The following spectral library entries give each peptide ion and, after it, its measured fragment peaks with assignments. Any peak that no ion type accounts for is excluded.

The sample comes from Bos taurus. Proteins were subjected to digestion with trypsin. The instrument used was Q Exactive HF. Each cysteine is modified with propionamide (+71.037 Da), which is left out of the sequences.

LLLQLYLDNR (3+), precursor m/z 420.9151
136.075 (100) immonium Y
175.119 (12) y1
199.180 (19) a2
227.175 (24) b2
242.149 (21) LQ internal
289.162 (61) y2
355.233 (17) LLQ internal
404.186 (34) y3
468.319 (17) b4
517.274 (42) y4
680.334 (18) y5
Estimated probability: 0.98

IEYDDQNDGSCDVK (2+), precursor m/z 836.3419
136.076 (56) immonium Y
215.139 (86) a2
243.134 (100) b2
246.181 (42) y2
361.209 (19) y3
679.306 (58) y6
746.301 (25) b6-H2O
794.333 (59) y7
908.371 (53) y8
1151.465 (23) y10
1266.501 (21) y11
1429.570 (33) y12
Estimated probability: 0.99